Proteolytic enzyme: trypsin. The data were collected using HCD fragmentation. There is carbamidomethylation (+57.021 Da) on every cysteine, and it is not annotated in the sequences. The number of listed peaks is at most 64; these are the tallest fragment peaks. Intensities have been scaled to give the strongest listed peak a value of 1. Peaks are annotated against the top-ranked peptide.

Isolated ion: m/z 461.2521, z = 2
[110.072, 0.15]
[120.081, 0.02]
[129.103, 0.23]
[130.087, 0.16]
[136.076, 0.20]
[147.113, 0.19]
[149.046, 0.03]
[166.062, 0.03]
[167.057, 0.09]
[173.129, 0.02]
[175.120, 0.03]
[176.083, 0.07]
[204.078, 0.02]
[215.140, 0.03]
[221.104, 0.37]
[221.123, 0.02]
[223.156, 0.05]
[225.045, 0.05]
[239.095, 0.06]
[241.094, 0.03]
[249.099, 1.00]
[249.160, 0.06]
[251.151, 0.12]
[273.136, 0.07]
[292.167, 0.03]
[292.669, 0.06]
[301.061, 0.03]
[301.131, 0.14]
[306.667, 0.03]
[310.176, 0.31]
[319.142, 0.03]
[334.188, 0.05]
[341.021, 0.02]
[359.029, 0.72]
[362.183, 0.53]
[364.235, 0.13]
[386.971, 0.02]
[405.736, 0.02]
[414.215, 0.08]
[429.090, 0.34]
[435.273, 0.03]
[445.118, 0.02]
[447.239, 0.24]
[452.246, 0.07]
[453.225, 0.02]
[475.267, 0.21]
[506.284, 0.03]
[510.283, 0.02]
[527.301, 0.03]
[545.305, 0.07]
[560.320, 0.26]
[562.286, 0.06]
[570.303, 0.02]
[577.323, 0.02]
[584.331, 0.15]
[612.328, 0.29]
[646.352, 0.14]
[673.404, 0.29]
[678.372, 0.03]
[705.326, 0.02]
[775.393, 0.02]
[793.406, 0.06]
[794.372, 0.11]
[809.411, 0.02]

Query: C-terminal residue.
K, lysine.

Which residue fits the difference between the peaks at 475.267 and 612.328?
A difference of 137.061 is observed; it matches histidine (H), residue mass 137.059.

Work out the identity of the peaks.
y1 +K 147.113 | y2 +Y 310.176 | y3 +H 447.239 | y4 +L 560.320 | y5 +L 673.404 | y6^2+ +H 405.736 | b2 +[Gln->pyro-Glu]-QH 249.099 | b3 +L 362.183 | b4 +L 475.267 | b5 +H 612.328 | b5^2+ 306.667 | b6 +Y 775.393 | y1-H2O 129.103 | y1-NH3 130.087 | y2-H2O 292.167 | a2 221.104 | a3 334.188 | a5 584.331 | precursor-H2O^2+ 452.246 | int. HL-CO 223.156 | int. HL 251.151 | int. HY-CO 273.136 | int. HY 301.131 | int. HLL 364.235 | int. LHY 414.215 | int. LLHY 527.301 | H immonium 110.072 | Y immonium 136.076

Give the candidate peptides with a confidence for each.
[Gln->pyro-Glu]-QHLLHYK (confidence 99%)

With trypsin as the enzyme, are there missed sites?
Missed sites: 0.

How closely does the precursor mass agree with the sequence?
The expected m/z is 461.2507, making the error +3.0 ppm.